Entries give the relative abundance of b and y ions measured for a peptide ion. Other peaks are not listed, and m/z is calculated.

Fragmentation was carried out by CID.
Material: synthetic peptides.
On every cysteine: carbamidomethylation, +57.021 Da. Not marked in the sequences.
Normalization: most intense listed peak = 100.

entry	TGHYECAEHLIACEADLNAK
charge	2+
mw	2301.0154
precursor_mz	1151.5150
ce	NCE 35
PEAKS
445.277 / 23 y4; 552.771 / 3 y10^2; 560.304 / 16 y5; 588.241 / 16 b5; 599.751 / 10 b10^2
609.313 / 6 y11^2; 631.341 / 19 y6; 656.293 / 13 b11^2; 677.843 / 3 y12^2; 691.812 / 16 b12^2
742.364 / 6 y13^2; 748.272 / 13 b6; 760.384 / 19 y7; 777.883 / 39 y14^2; 819.309 / 16 b7
836.348 / 16 b14^2; 871.867 / 6 b15^2; 920.414 / 39 y8; 922.419 / 19 y16^2; 929.380 / 42 b16^2
948.352 / 32 b8; 985.922 / 23 b17^2; 991.451 / 100 y9; 1003.951 / 35 y17^2; 1042.944 / 29 b18^2
1072.480 / 52 y18^2; 1078.462 / 52 b19^2; 1085.411 / 39 b9; 1100.991 / 10 y19^2; 1104.535 / 65 y10
1198.495 / 45 b10; 1217.620 / 26 y11; 1311.579 / 81 b11; 1354.678 / 42 y12; 1382.616 / 32 b12
1483.721 / 6 y13; 1542.646 / 16 b13; 1554.758 / 13 y14; 1671.689 / 13 b14; 1714.789 / 19 y15
1742.726 / 19 b15; 1843.831 / 10 y16; 1857.753 / 45 b16; 1970.837 / 13 b17

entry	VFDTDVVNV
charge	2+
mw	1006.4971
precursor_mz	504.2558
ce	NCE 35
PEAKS
232.129 / 57 y2; 247.144 / 9 b2; 331.198 / 65 y3; 362.171 / 5 b3; 430.266 / 17 y4
463.219 / 14 b4; 545.293 / 6 y5; 578.246 / 13 b5; 646.341 / 5 y6; 677.314 / 100 b6
761.368 / 16 y7; 776.383 / 98 b7; 890.425 / 67 b8; 908.436 / 2 y8

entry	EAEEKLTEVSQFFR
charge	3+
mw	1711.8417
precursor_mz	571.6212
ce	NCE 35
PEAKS
175.119 / 7 y1; 201.087 / 2 b2; 235.132 / 1 y3^2; 299.161 / 8 y4^2; 322.187 / 33 y2
330.130 / 2 b3; 342.677 / 26 y5^2; 392.211 / 42 y6^2; 401.203 / 2 b7^2; 456.732 / 21 y7^2
459.172 / 4 b4; 465.724 / 5 b8^2; 469.256 / 70 y3; 507.256 / 20 y8^2; 515.259 / 13 b9^2
558.775 / 4 b10^2; 563.798 / 12 y9^2; 597.314 / 56 y4; 622.804 / 4 b11^2; 627.846 / 10 y10^2
684.346 / 100 y5; 692.367 / 13 y11^2; 696.338 / 4 b12^2; 700.351 / 2 b6; 756.888 / 11 y12^2
769.872 / 3 b13^2; 783.415 / 36 y6; 792.407 / 2 y13^2; 801.399 / 5 b7; 912.457 / 80 y7
930.441 / 5 b8; 1013.505 / 6 y8; 1029.510 / 3 b9

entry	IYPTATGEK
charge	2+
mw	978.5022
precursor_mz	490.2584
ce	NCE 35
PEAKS
277.155 / 38 b2; 352.185 / 38 y7^2; 434.225 / 2 y4; 703.362 / 100 y7; 704.361 / 26 b7

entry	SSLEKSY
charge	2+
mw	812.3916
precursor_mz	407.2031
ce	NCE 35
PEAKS
175.071 / 35 b2; 182.081 / 11 y1; 269.113 / 6 y2; 288.155 / 4 b3; 316.666 / 1 b6^2
320.171 / 32 y5^2; 363.687 / 7 y6^2; 397.208 / 10 y3; 417.198 / 5 b4; 526.251 / 50 y4
545.293 / 5 b5; 632.325 / 14 b6; 639.335 / 100 y5; 726.367 / 4 y6

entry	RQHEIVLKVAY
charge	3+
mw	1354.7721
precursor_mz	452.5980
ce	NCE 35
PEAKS
182.081 / 31 y1; 211.617 / 10 b3^2; 240.644 / 1 y4^2; 253.118 / 14 y2; 276.138 / 70 b4^2
285.167 / 7 b2; 297.186 / 1 y5^2; 332.680 / 100 b5^2; 346.721 / 7 y6^2; 352.187 / 4 y3
382.214 / 30 b6^2; 403.263 / 6 y7^2; 422.226 / 56 b3; 438.756 / 13 b7^2; 467.784 / 1 y8^2
480.282 / 17 y4; 502.804 / 11 b8^2; 536.313 / 7 y9^2; 551.268 / 44 b4; 552.338 / 39 b9^2
587.856 / 34 b10^2; 593.366 / 55 y5; 664.353 / 16 b5; 692.434 / 60 y6; 763.421 / 6 b6
805.518 / 16 y7; 876.505 / 8 b7; 934.561 / 2 y8

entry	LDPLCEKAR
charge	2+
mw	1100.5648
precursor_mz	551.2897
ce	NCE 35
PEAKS
332.166 / 1 y5^2; 374.251 / 1 y3; 388.708 / 1 y6^2; 428.715 / 2 b7^2; 437.234 / 100 y7^2
494.748 / 2 y8^2; 503.294 / 2 y4; 663.324 / 6 y5; 776.408 / 1 y6; 873.461 / 3 y7

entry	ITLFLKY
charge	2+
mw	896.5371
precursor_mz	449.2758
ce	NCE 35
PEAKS
182.081 / 30 y1; 215.139 / 36 b2; 310.176 / 27 y2; 328.223 / 2 b3; 342.210 / 7 y5^2
358.739 / 13 b6^2; 392.734 / 3 y6^2; 423.260 / 11 y3; 475.292 / 7 b4; 570.329 / 38 y4
588.376 / 15 b5; 683.413 / 100 y5; 716.471 / 41 b6; 784.460 / 15 y6

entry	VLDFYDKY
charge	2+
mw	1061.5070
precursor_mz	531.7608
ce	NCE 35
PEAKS
182.081 / 9 y1; 213.160 / 23 b2; 310.176 / 3 y2; 328.187 / 13 b3; 425.203 / 6 y3
425.685 / 2 y6^2; 441.224 / 6 b7^2; 475.255 / 7 b4; 482.227 / 3 y7^2; 588.266 / 16 y4
638.318 / 5 b5; 735.335 / 18 y5; 753.345 / 4 b6; 850.362 / 100 y6; 881.440 / 16 b7
963.446 / 5 y7

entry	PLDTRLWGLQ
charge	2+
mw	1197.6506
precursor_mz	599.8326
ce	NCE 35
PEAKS
211.144 / 10 b2; 260.160 / 10 y2; 317.182 / 21 y3; 326.171 / 14 b3; 427.219 / 3 b4
441.745 / 11 b7^2; 470.256 / 12 b8^2; 503.261 / 32 y4; 526.798 / 31 b9^2; 551.306 / 3 y9^2
583.320 / 19 b5; 616.345 / 8 y5; 696.404 / 44 b6; 772.446 / 7 y6; 873.494 / 20 y7
882.483 / 100 b7; 939.505 / 23 b8; 988.521 / 64 y8; 1052.589 / 95 b9; 1101.605 / 10 y9

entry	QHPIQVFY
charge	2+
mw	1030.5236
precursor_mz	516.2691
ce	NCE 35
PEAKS
182.081 / 39 y1; 266.125 / 2 b2; 329.150 / 72 y2; 352.198 / 17 b6^2; 425.732 / 100 b7^2
428.218 / 10 y3; 476.262 / 5 b4; 556.277 / 4 y4; 604.320 / 18 b5; 703.389 / 88 b6
766.413 / 5 y6; 850.457 / 71 b7

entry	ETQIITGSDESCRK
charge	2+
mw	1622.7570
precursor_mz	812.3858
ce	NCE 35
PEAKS
359.156 / 10 b3; 463.245 / 2 y3; 472.240 / 14 b4; 520.227 / 2 y9^2; 550.277 / 11 y4
576.769 / 5 y10^2; 585.324 / 10 b5; 633.311 / 6 y11^2; 679.319 / 31 y5; 686.372 / 6 b6
697.341 / 8 y12^2; 739.333 / 1 b13^2; 743.393 / 2 b7; 747.865 / 15 y13^2; 794.346 / 38 y6
881.378 / 11 y7; 938.400 / 52 y8; 945.452 / 4 b9; 1039.447 / 100 y9; 1074.495 / 1 b10
1152.531 / 52 y10; 1265.615 / 11 y11; 1477.659 / 2 b13